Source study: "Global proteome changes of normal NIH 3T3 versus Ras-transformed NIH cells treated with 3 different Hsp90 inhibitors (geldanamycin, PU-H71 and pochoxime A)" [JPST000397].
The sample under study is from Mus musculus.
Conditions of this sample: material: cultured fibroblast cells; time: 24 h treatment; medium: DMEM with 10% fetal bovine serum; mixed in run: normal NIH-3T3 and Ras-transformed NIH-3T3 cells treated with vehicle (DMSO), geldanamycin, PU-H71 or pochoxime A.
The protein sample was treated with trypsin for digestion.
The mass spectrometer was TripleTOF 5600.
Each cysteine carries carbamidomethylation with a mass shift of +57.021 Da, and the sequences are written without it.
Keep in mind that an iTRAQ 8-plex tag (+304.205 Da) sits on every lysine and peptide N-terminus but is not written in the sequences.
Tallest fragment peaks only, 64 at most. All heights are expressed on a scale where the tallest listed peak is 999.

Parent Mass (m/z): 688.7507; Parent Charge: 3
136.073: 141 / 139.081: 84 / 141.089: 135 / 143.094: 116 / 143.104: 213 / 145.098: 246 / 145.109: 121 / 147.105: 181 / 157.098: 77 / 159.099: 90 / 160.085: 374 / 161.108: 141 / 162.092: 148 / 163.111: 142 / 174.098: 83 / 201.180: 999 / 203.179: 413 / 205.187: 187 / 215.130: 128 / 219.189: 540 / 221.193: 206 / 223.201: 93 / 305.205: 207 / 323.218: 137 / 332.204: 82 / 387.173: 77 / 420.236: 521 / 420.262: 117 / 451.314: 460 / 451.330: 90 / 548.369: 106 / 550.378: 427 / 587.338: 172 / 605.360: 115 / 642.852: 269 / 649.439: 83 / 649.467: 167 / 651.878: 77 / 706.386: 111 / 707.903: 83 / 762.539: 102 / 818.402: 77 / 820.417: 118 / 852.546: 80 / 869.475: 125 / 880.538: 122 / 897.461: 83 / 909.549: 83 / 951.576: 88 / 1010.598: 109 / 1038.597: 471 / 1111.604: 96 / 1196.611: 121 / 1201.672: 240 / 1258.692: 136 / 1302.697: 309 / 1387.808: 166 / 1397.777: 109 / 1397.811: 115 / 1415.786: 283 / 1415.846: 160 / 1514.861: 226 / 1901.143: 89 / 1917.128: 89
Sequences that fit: {"DKGEYTLVVK": "99%"}
Chemical formula: C73[13C]21H158N21[15N]3O26; Monoisotopic mass: 2063.2395 Da; Share of listed intensity explained: 34%; Species: Mus musculus
Peak annotations:
420.236	b1
1038.597	b4
451.314	y1
550.378	y2
1302.697	b6
1415.786	b7
642.852	b6-H2O^2
1201.672	b5
1514.861	b8
649.467	y3
136.073	immonium Y
1010.598	a4
1397.777	b7-H2O
762.539	y4
909.549	b3
852.546	b2